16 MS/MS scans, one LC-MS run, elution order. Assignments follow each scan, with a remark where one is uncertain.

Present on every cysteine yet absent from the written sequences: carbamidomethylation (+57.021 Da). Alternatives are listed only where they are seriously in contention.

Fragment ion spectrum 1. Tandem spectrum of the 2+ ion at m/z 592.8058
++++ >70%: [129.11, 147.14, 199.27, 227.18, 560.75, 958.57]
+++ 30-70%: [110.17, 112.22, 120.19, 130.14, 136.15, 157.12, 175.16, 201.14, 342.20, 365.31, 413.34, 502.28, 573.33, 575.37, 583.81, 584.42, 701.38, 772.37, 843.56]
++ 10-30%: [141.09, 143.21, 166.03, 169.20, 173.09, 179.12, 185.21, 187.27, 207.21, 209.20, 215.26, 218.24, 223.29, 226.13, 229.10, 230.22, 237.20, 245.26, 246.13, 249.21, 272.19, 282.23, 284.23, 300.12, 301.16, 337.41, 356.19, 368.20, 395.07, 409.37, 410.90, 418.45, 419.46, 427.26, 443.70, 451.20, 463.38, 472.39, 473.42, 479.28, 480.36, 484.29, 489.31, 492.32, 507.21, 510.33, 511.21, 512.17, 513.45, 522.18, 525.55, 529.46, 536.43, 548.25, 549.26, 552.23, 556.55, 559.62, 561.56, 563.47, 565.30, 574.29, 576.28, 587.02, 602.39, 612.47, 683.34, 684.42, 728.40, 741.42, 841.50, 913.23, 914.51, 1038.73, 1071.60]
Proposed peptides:
1. ILEQQDWPR - 0.99
Monoisotopic mass: 1183.5986 Da | Explained intensity: 23% | Backbone bonds with an ion: 7 of 8 | Precursor neutral mass: 1183.597 Da
Peak identities: 157.12 y1-H2O, 175.16 y1, 199.27 a2, 209.20 b2-H2O, 227.18 b2, 272.19 y2, 356.19 b3, 484.29 b4, 536.43 y8^2+, 573.33 y4, 583.81 parent-H2O^2+, 612.47 b5, 683.34 y5-H2O, 701.38 y5, 958.57 y7, 1071.60 y8

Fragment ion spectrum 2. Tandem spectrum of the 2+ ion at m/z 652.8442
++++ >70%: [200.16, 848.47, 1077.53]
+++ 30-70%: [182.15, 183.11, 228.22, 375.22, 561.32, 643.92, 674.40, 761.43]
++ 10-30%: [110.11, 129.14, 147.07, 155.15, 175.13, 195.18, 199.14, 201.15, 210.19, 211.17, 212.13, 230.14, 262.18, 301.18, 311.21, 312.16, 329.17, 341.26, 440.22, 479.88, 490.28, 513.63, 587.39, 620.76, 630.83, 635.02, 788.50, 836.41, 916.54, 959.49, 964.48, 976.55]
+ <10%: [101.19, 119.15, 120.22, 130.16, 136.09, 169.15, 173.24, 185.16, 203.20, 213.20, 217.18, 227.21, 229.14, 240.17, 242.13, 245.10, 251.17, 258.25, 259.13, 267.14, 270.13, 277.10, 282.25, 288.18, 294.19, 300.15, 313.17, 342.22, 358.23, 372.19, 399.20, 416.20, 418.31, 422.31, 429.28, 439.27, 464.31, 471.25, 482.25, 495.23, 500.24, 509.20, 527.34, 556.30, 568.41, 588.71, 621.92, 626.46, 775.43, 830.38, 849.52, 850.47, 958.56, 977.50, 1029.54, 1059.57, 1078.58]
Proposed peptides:
1. QVTQSSIADLSR - 0.99
Monoisotopic mass: 1303.6732 Da | Explained intensity: 55% | Backbone bonds with an ion: 10 of 11 | Precursor neutral mass: 1303.674 Da
Peak identities: 101.19 a1, 175.13 y1, 200.16 a2, 210.19 b2-H2O, 228.22 b2, 245.10 y2-NH3, 262.18 y2, 301.18 a3, 311.21 b3-H2O, 312.16 b3-NH3, 329.17 b3, 358.23 y3-NH3, 375.22 y3, 429.28 a4, 439.27 b4-H2O, 440.22 b4-NH3, 490.28 y4, 527.34 b5-NH3, 561.32 y5, 643.92 parent-H2O^2+, 674.40 y6, 761.43 y7, 830.38 y8-H2O, 848.47 y8, 849.52 y8 isotope, 958.56 y9-H2O, 959.49 y9-NH3, 976.55 y9, 977.50 y9 isotope, 1059.57 y10-H2O, 1077.53 y10, 1078.58 y10 isotope

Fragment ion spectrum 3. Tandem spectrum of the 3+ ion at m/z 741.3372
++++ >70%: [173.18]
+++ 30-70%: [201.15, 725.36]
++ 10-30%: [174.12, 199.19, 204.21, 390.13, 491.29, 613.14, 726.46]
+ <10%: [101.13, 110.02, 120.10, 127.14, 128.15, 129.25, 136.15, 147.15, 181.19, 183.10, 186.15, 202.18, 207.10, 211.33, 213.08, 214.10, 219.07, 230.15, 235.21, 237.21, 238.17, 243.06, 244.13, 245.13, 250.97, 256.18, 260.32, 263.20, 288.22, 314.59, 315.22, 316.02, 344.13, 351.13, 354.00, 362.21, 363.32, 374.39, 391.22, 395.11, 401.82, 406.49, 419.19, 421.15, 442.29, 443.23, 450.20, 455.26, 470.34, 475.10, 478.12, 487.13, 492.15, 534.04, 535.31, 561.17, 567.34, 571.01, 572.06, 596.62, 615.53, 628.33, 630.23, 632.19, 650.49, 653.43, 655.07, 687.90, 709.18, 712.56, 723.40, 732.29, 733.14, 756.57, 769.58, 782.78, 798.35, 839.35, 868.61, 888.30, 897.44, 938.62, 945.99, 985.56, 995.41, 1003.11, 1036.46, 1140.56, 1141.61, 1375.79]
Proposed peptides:
1. TVNDGPTYSFSDVNPHTGEGK - 0.99
Monoisotopic mass: 2220.9924 Da | Explained intensity: 44% | Backbone bonds with an ion: 13 of 20 | Precursor neutral mass: 2220.990 Da
Peak identities: 110.02 immonium H, 120.10 immonium F, 136.15 immonium Y, 147.15 y1, 173.18 a2, 183.10 b2-H2O, 186.15 y2-H2O, 201.15 b2, 204.21 y2, 315.22 b3, 390.13 y4, 491.29 y5, 492.15 y5 isotope, 571.01 y11^2+, 628.33 y6, 687.90 y13^2+, 725.36 y7, 726.46 y7 isotope, 839.35 y8, 868.61 y16^2+, 938.62 y9, 1140.56 y11

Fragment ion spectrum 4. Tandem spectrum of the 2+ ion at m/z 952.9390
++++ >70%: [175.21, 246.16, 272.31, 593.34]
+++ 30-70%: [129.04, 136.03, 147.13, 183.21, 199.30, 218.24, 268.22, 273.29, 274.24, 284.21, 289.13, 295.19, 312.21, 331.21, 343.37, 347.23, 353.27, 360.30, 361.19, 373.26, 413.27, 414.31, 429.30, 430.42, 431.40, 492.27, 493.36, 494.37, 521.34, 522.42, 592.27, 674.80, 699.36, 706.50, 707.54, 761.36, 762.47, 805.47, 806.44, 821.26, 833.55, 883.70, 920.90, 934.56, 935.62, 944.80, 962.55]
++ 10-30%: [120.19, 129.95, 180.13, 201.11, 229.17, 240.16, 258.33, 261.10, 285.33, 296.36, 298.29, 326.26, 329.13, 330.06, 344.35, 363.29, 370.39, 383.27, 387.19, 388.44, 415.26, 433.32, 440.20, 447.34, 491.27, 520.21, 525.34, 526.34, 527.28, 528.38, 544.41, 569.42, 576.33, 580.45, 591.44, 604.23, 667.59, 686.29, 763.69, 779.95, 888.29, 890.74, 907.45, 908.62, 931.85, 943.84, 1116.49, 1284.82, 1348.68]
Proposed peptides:
1. NMTPLPAM(+15.99)AEASANVDEK - 0.90
Monoisotopic mass: 1903.8656 Da | Explained intensity: 15% | Backbone bonds with an ion: 7 of 17 | Precursor neutral mass: 1903.863 Da
Peak identities: 147.13 y1, 218.24 a2, 229.17 b2-NH3, 246.16 b2, 329.13 b3-H2O, 330.06 b3-NH3, 347.23 b3, 604.23 y5, 674.80 y13^2+, 779.95 y15^2+, 833.55 y8, 962.55 y9, 1348.68 y13

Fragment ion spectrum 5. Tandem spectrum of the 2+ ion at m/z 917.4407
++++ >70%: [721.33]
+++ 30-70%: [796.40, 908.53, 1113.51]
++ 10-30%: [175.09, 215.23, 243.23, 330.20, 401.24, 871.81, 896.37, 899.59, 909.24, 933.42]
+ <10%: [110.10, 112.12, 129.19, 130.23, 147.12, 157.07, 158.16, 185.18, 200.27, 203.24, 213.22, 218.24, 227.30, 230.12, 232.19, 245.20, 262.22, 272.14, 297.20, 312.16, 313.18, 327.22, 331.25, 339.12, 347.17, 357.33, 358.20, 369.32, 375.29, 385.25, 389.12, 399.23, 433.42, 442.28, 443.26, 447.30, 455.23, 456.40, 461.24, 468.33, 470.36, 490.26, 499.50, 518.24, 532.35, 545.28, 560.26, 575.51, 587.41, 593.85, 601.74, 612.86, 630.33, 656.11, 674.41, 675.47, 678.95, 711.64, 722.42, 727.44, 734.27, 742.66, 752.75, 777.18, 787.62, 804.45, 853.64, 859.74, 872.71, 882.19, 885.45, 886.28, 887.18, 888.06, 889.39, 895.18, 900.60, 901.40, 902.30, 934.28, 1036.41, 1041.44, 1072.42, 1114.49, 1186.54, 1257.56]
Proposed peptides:
1. IESMVANRPDWCISR - 0.99
Monoisotopic mass: 1832.8662 Da | Explained intensity: 54% | Backbone bonds with an ion: 9 of 14 | Precursor neutral mass: 1832.867 Da
Peak identities: 157.07 y1-H2O, 175.09 y1, 215.23 a2, 243.23 b2, 245.20 y2-NH3, 262.22 y2, 312.16 b3-H2O, 330.20 b3, 358.20 y3-NH3, 375.29 y3, 443.26 b4-H2O, 461.24 b4, 518.24 y4-NH3, 532.35 a5, 560.26 b5, 721.33 y5, 722.42 y5 isotope, 796.40 y13^2+, 901.40 b8, 902.30 b8 isotope, 908.53 parent-H2O^2+, 909.24 parent-NH3^2+, 933.42 y7, 934.28 y7 isotope, 1113.51 b10, 1114.49 b10 isotope, 1186.54 y9-NH3, 1257.56 y10-NH3

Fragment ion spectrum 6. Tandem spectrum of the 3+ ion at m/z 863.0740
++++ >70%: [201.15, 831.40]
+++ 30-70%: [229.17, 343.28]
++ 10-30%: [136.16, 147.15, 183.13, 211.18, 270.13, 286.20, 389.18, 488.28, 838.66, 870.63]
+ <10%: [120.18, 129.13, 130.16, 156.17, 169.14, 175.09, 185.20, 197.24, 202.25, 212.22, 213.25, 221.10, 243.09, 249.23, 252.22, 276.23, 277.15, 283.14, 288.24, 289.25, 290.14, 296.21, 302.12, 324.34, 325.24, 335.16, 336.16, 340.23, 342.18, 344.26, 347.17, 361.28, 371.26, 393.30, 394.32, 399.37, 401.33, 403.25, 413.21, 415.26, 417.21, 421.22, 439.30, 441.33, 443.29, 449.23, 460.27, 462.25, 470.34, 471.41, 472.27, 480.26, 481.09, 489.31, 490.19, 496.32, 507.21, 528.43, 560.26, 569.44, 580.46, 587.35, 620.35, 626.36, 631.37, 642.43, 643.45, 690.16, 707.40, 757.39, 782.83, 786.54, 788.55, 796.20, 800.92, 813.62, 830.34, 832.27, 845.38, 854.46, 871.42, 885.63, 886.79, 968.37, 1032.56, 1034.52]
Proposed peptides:
1. EVIDGYGNPATFYQM(+15.99)QDNGKPVK - 0.99
Monoisotopic mass: 2586.2061 Da | Explained intensity: 46% | Backbone bonds with an ion: 10 of 22 | Precursor neutral mass: 2586.200 Da
Peak identities: 120.18 immonium F, 129.13 y1-H2O, 136.16 immonium Y, 147.15 y1, 201.15 a2, 211.18 b2-H2O, 229.17 b2, 342.18 b3, 343.28 y3, 528.43 y5, 642.43 y6, 757.39 y7, 830.34 b8-H2O, 831.40 b8-NH3, 832.27 b8-NH3 isotope, 870.63 y15^2+, 885.63 y8, 1032.56 y9

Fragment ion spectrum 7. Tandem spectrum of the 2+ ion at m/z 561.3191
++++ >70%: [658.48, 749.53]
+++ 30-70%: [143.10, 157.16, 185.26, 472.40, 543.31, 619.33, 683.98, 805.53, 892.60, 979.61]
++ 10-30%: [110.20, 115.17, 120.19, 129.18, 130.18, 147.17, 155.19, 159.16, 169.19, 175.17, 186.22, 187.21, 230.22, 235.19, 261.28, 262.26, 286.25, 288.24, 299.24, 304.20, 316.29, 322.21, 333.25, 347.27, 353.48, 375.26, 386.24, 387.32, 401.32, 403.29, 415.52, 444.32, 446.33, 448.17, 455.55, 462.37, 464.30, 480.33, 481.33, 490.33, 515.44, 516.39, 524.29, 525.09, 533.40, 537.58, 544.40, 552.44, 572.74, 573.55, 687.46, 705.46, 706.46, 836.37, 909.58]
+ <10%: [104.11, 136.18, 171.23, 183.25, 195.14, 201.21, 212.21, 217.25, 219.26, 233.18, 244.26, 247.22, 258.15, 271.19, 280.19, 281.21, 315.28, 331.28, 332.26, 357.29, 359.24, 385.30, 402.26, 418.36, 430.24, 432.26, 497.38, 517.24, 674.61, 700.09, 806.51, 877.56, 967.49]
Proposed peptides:
1. AASSFVSAIIR - 0.99
Monoisotopic mass: 1120.6241 Da | Explained intensity: 32% | Backbone bonds with an ion: 8 of 10 | Precursor neutral mass: 1120.624 Da
Peak identities: 115.17 a2, 120.19 immonium F, 143.10 b2, 157.16 y1-H2O, 175.17 y1, 212.21 b3-H2O, 230.22 b3, 271.19 y2-NH3 or y5-H2O^2+, 288.24 y2, 299.24 b4-H2O, 401.32 y3, 464.30 b5, 472.40 y4, 552.44 parent-H2O^2+, 658.48 y6, 805.53 y7, 806.51 y7 isotope, 892.60 y8, 979.61 y9

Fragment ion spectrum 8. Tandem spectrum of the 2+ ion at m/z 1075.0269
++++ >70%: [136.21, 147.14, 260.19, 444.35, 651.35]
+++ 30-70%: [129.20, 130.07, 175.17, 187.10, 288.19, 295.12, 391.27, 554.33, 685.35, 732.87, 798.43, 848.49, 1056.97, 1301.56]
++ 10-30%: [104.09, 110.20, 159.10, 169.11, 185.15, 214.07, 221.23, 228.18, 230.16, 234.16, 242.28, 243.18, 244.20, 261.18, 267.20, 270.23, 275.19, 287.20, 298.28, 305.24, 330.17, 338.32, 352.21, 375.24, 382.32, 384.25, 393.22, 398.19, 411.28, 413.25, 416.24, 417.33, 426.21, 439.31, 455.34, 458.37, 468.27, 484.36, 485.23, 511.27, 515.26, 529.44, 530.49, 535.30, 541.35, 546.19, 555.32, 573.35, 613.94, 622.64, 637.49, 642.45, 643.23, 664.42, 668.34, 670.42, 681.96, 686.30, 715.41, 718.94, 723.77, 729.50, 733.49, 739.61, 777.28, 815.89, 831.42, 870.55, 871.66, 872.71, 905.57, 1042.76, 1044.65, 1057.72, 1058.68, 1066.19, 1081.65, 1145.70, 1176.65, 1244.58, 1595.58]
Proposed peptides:
1. TGEQFERPVTVGYMYMLK - 0.99
Monoisotopic mass: 2148.0384 Da | Explained intensity: 44% | Backbone bonds with an ion: 12 of 17 | Precursor neutral mass: 2148.039 Da
Peak identities: 104.09 immonium M, 129.20 y1-H2O, 136.21 immonium Y, 147.14 y1, 159.10 b2, 242.28 y2-H2O, 260.19 y2 or a3, 270.23 b3-H2O, 288.19 b3, 391.27 y3, 398.19 b4-H2O, 416.24 b4, 535.30 a5, 546.19 b5-NH3, 554.33 y4, 555.32 y4 isotope, 651.35 y11^2+ or b12^2+, 664.42 a6, 668.34 y5-NH3, 685.35 y5, 686.30 y5 isotope, 729.50 y12^2+, 732.87 b13^2+, 798.43 b14^2+, 831.42 b7-NH3 or y6-NH3, 848.49 y6 or b7, 905.57 y7, 1044.65 b9, 1066.19 parent-H2O^2+, 1145.70 b10, 1244.58 b11, 1301.56 y11

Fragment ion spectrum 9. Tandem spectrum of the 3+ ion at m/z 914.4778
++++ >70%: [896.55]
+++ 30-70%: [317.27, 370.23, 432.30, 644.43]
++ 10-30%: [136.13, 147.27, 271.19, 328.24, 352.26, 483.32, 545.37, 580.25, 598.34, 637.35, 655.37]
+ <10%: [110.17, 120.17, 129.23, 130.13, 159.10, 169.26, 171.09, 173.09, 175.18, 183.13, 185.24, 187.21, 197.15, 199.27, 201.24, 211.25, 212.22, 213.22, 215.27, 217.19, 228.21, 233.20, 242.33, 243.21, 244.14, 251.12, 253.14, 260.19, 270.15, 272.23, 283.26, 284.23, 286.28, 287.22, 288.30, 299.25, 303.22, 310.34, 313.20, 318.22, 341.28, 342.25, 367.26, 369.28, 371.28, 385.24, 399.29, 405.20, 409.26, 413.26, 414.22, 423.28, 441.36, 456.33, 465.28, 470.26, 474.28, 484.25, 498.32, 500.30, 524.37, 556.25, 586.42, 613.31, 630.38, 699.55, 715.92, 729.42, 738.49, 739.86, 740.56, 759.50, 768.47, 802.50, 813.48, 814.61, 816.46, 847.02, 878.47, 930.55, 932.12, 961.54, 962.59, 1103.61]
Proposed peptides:
1. ATYSINNDGITLHLNGKDDLGLIQR - 0.90
Monoisotopic mass: 2740.4144 Da | Explained intensity: 7% | Backbone bonds with an ion: 6 of 24 | Precursor neutral mass: 2740.412 Da
Peak identities: 110.17 immonium H, 136.13 immonium Y, 173.09 b2, 175.18 y1, 303.22 y2, 423.28 b4, 586.42 y5, 699.55 y6

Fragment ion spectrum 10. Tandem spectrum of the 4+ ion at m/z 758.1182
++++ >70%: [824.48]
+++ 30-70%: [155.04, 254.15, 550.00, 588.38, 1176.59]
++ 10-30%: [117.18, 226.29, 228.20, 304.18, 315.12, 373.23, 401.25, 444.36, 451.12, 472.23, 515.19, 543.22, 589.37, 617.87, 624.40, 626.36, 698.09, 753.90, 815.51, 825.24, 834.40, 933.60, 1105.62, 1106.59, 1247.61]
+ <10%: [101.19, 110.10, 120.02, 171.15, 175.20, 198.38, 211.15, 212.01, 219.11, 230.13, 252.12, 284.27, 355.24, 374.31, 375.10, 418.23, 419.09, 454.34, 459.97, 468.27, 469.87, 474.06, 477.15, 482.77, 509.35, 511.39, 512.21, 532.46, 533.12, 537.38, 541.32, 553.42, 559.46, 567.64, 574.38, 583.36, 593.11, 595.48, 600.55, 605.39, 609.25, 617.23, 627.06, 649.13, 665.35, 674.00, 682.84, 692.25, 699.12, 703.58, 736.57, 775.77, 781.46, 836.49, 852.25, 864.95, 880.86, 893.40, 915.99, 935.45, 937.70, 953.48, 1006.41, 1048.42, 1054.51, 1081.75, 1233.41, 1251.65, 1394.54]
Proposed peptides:
1. VQSGTHGNATQTSIPGVFAAGDVMDHIYR - 0.99
Monoisotopic mass: 3028.4461 Da | Explained intensity: 43% | Backbone bonds with an ion: 15 of 28 | Precursor neutral mass: 3028.444 Da
Peak identities: 110.10 immonium H, 175.20 y1, 211.15 b2-NH3, 226.29 y3^2+, 228.20 b2, 315.12 b3, 355.24 b4-NH3, 541.32 b11^2+, 550.00 y15^3+, 553.42 y9^2+, 588.38 y4, 589.37 y4 isotope, 624.40 y11^2+, 698.09 y12^2+, 753.90 parent-H2O^4+, 781.46 b8, 815.51 y15-H2O^2+, 824.48 y15^2+, 834.40 y6, 933.60 y7, 935.45 b10-H2O, 953.48 b10, 1105.62 y9, 1106.59 y9 isotope, 1176.59 y10, 1247.61 y11, 1251.65 b13-H2O

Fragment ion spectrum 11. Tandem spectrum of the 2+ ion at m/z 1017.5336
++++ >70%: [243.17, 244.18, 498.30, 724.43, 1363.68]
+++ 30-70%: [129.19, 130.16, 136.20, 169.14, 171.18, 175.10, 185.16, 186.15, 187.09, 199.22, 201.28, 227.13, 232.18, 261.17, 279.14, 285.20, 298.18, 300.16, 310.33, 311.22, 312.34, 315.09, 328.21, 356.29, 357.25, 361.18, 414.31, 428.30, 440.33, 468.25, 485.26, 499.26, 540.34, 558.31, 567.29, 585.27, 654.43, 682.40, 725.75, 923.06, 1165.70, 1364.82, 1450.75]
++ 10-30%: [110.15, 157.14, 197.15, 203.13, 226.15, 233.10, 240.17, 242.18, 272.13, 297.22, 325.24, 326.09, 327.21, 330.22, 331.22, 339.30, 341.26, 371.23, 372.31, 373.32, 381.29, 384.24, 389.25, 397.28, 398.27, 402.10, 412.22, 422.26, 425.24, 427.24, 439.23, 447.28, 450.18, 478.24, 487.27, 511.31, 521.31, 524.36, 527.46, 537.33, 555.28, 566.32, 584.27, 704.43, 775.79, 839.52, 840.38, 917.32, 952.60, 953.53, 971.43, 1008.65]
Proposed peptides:
1. ANGLEVSPTGGVLDLIHEGR - 0.99
Monoisotopic mass: 2033.0542 Da | Explained intensity: 34% | Backbone bonds with an ion: 14 of 19 | Precursor neutral mass: 2033.053 Da
Peak identities: 110.15 immonium H, 157.14 y1-H2O, 175.10 y1, 186.15 b2, 226.15 b3-NH3, 232.18 y2, 243.17 b3, 328.21 a4, 339.30 b4-NH3, 356.29 b4, 361.18 y3, 468.25 b5-NH3, 485.26 b5, 498.30 y4, 499.26 y4 isotope, 566.32 b6-H2O, 567.29 b6-NH3, 584.27 b6, 682.40 y13^2+, 724.43 y6, 839.52 y7, 952.60 y8, 1008.65 parent-H2O^2+, 1165.70 y11, 1363.68 y13, 1364.82 y13 isotope, 1450.75 y14

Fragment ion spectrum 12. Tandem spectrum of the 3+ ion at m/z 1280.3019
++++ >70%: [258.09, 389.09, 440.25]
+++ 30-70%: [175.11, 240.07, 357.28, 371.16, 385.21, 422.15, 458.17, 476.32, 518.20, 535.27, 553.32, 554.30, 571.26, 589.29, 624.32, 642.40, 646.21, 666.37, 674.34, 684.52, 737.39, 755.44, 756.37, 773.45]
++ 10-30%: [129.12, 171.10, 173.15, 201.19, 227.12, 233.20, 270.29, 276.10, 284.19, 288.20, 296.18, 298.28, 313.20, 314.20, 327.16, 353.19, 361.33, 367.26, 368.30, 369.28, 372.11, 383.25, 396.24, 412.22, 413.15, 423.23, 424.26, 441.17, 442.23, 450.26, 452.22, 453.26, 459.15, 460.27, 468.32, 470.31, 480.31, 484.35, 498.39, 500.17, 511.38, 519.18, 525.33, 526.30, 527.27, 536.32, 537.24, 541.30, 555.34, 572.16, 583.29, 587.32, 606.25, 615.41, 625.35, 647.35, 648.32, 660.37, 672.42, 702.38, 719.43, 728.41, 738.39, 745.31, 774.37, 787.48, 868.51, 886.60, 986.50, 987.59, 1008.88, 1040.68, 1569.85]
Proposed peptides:
1. TSSLSILAIAGVEPYQEKPGEEYM(+15.99)NEAQLSHFKR - 0.90
Monoisotopic mass: 3837.8884 Da | Explained intensity: 33% | Backbone bonds with an ion: 16 of 33 | Precursor neutral mass: 3837.884 Da
Peak identities: 171.10 b2-H2O, 175.11 y1, 258.09 b3-H2O, 276.10 b3, 371.16 b4-H2O, 372.11 b4-H2O isotope, 389.09 b4, 450.26 y3, 458.17 b5-H2O or y7^2+, 476.32 b5, 571.26 b6-H2O, 572.16 b6-H2O isotope, 587.32 y4, 589.29 b6, 615.41 y10^2+, 674.34 y5, 702.38 b7, 737.39 y18^3+, 755.44 b8-H2O, 773.45 b8, 774.37 b8 isotope, 787.48 y6, 868.51 b9-H2O, 886.60 b9, 986.50 y8, 1040.68 y17^2+

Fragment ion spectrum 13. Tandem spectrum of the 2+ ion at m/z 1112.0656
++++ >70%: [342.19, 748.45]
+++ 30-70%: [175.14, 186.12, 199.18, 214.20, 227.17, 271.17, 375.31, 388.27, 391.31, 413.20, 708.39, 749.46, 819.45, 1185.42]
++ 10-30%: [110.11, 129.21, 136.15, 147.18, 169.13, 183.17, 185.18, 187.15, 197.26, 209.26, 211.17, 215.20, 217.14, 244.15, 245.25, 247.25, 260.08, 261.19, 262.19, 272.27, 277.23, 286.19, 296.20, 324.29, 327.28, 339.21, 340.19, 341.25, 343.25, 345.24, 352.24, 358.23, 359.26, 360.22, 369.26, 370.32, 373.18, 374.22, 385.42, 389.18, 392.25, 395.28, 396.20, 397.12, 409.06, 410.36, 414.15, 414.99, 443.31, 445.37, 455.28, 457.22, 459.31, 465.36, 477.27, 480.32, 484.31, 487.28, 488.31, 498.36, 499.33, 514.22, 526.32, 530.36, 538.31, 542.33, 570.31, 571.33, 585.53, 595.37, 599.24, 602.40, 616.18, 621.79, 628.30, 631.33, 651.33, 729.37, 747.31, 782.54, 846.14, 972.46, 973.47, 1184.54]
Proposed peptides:
1. SGDQVM(+15.99)LVTNETLAPLYLDK - 0.99
Monoisotopic mass: 2222.1141 Da | Explained intensity: 24% | Backbone bonds with an ion: 11 of 19 | Precursor neutral mass: 2222.117 Da
Peak identities: 136.15 immonium Y, 147.18 y1, 244.15 y2-H2O, 260.08 b3, 262.19 y2, 358.23 y3-NH3, 360.22 a4, 375.31 y3, 388.27 b4, 459.31 a5, 487.28 b5, 538.31 y4, 616.18 b6-H2O, 651.33 y5, 729.37 b7-H2O, 747.31 b7, 748.45 y6, 749.46 y6 isotope, 819.45 y7

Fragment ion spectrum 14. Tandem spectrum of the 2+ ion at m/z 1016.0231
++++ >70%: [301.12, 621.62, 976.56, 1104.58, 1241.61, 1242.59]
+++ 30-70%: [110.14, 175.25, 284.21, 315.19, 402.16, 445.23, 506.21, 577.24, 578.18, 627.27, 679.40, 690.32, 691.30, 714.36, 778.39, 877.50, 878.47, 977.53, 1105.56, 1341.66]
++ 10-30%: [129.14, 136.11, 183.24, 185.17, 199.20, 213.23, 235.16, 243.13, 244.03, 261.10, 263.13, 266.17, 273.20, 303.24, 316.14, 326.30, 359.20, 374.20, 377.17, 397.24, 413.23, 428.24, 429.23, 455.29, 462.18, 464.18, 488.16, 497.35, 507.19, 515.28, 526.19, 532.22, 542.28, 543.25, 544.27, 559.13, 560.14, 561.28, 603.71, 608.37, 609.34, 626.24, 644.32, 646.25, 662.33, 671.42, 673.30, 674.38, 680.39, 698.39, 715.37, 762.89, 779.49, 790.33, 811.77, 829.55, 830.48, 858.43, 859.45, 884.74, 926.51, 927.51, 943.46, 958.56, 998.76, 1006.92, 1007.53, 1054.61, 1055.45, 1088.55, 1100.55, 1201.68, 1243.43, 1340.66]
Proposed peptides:
1. YHTLEWLNYIATELHK - 0.99
Monoisotopic mass: 2030.0262 Da | Explained intensity: 20% | Backbone bonds with an ion: 11 of 15 | Precursor neutral mass: 2030.032 Da
Peak identities: 110.14 immonium H, 129.14 y1-H2O, 266.17 y2-H2O, 273.20 a2, 284.21 y2, 301.12 b2, 374.20 a3, 397.24 y3, 402.16 b3, 497.35 b4-H2O, 515.28 b4, 526.19 y4, 626.24 b5-H2O, 627.27 y5, 644.32 b5, 698.39 y6, 830.48 b6, 943.46 b7, 1006.92 parent-H2O^2+, 1088.55 y9, 1201.68 y10

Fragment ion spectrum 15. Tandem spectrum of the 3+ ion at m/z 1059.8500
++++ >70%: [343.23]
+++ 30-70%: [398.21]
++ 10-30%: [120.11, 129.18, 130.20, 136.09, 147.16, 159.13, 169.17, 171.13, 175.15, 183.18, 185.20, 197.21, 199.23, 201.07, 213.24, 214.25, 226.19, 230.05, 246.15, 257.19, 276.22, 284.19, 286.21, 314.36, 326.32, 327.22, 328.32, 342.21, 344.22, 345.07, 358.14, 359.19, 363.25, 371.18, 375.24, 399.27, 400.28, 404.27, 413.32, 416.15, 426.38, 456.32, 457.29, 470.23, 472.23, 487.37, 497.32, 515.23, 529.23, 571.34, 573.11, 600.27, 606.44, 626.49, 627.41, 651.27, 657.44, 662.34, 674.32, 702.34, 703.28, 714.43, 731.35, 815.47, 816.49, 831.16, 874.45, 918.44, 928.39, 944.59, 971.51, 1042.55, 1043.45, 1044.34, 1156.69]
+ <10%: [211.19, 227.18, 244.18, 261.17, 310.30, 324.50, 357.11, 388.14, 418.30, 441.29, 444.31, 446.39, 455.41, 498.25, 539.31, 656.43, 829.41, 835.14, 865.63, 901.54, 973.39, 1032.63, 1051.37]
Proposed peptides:
1. SAADAVFQQLGGGDVSGAM(+15.99)QDIDLIMDIPVK - 0.99
Monoisotopic mass: 3176.5370 Da | Explained intensity: 26% | Backbone bonds with an ion: 14 of 30 | Precursor neutral mass: 3176.528 Da
Peak identities: 120.11 immonium F, 147.16 y1, 159.13 b2, 230.05 b3, 246.15 y2, 343.23 y3, 398.21 b5-H2O, 416.15 b5, 456.32 y4, 515.23 b6, 571.34 y5, 662.34 b7, 702.34 y6, 815.47 y7, 918.44 b9, 1156.69 y10

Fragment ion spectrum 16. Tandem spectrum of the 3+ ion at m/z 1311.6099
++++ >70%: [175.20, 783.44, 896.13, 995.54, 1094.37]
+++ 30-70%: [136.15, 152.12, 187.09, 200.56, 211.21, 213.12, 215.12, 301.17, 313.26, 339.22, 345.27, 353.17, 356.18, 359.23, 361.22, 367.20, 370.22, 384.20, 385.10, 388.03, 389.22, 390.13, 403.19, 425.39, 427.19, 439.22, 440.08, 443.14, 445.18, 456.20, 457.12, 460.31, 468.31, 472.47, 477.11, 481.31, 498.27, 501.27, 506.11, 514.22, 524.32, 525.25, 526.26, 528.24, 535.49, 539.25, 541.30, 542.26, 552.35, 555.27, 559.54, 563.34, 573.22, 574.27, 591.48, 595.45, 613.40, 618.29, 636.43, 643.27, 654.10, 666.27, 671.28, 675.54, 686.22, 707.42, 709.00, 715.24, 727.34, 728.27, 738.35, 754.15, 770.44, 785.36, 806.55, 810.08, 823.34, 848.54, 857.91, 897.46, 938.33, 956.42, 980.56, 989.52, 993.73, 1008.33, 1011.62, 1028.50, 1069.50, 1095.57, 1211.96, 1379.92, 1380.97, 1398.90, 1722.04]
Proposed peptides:
1. SVNSMGLGMM(+15.99)GGGSLDDALGELETGSADAVVVLENDLHR - 0.60
2. SVNSMGLGM(+15.99)MGGGSLDDALGELETGSADAVVVLENDLHR - 0.25
Too few site-determining ions to place the modification firmly.
Precursor neutral mass: 3931.808 Da
Peak identities, assuming the first: 175.20 y1, 187.09 b2, 301.17 b3, 425.39 y3, 654.10 y5, 709.00 y20^3+, 783.44 y6, 995.54 y8, 1211.96 y23^2+ or y36^3+, 1379.92 y12, 1380.97 y12 isotope

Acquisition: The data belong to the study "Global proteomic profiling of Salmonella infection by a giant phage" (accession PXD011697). In terms of species, the sample is from Salmonella phage SPN3US. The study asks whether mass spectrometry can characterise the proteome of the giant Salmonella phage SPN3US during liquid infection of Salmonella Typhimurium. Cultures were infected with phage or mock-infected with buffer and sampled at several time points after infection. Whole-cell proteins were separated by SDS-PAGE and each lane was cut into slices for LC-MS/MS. Recorded for this sample: material: cells; medium: M9CA medium with glucose. The protease here was trypsin. Recorded on Orbitrap Fusion Lumos. Fragments were measured at unit resolution, so match them within 0.5 m/z.